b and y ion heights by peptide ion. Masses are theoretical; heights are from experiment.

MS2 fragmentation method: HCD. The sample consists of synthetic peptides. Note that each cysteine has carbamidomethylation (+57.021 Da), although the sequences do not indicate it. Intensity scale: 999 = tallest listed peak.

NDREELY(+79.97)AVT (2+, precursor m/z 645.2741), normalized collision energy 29
	120.066 (120) y1
	219.134 (70) y2
	500.692 (909) b7^2
	515.221 (20) b4
	536.211 (160) b8^2
	644.263 (60) b5
	757.348 (260) b6
	1000.377 (290) b7
	1071.414 (999) b8
	1170.483 (190) b9

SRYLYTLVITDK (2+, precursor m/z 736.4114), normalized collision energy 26
	147.113 (320) y1
	244.140 (80) b2
	262.140 (380) y2
	363.187 (779) y3
	449.245 (80) b7^2
	476.271 (490) y4
	498.779 (200) b8^2
	555.321 (60) b9^2
	575.340 (160) y5
	605.845 (100) b10^2
	683.351 (90) b5
	688.424 (70) y6
	784.399 (140) b6
	789.472 (60) y7
	897.483 (400) b7
	952.535 (110) y8
	996.551 (999) b8
	1109.635 (849) b9
	1210.683 (340) b10
	1228.682 (170) y10
	1325.710 (599) b11

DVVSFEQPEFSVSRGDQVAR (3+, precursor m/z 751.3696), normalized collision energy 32
	175.119 (302) y1
	215.103 (929) b2
	314.171 (186) b3
	401.203 (116) b4
	473.283 (302) y4
	537.786 (46) y10^2
	611.320 (116) y11^2
	645.331 (46) y6
	724.368 (999) y13^2
	788.397 (349) y14^2
	852.919 (511) y15^2
	926.453 (372) y16^2
	969.969 (953) y17^2
	1019.503 (256) y18^2

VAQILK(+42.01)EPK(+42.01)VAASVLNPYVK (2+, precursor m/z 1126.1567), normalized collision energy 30
	147.113 (30) y1
	171.113 (60) b2
	246.181 (50) y2
	299.171 (679) b3
	409.245 (40) y3
	412.255 (350) b4
	506.297 (460) y4
	525.340 (270) b5
	620.340 (210) y5
	695.445 (270) b6
	714.417 (140) y13^2
	733.424 (160) y6
	824.488 (250) b7
	832.493 (60) y7
	919.525 (140) y8
	920.533 (80) y16^2
	921.540 (10) b8
	990.562 (120) y9
	1061.599 (250) y10
	1091.646 (30) b9
	1160.667 (120) y11
	1330.773 (40) y12
	1427.826 (999) y13
	1556.868 (320) y14
	1726.974 (150) y15
	1840.058 (70) y16

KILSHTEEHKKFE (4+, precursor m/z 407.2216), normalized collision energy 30
	148.060 (553) y1
	242.186 (27) b2
	290.184 (27) b5^2
	295.129 (405) y2
	340.708 (27) b6^2
	344.692 (837) y5^2
	355.270 (40) b3
	395.528 (310) y9^3
	409.214 (135) y6^2
	423.224 (418) y3
	424.539 (270) y10^3
	442.302 (40) b4
	462.233 (459) y11^3
	469.751 (54) b8^2
	473.735 (135) y7^2
	499.928 (418) y12^3
	524.259 (756) y8^2
	538.280 (94) b9^2
	551.319 (432) y4
	592.788 (337) y9^2
	602.328 (81) b10^2
	636.304 (999) y10^2
	688.378 (135) y5
	692.846 (513) y11^2
	817.420 (67) y6
	946.463 (40) y7
	1047.510 (121) y8

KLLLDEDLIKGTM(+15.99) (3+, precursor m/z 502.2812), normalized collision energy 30
	166.053 (220) y1
	242.186 (100) b2
	267.101 (40) y2
	283.154 (80) y5^2
	324.122 (130) y3
	339.696 (90) y6^2
	355.270 (170) b3
	356.716 (20) b6^2
	414.229 (30) b7^2
	452.217 (649) y4
	468.354 (180) b4
	565.301 (999) y5
	583.381 (270) b5
	619.871 (20) b11^2
	670.395 (30) b12^2
	678.385 (200) y6
	712.424 (110) b6
	793.412 (120) y7
	827.451 (629) b7
	940.535 (140) b8
	1053.619 (40) b9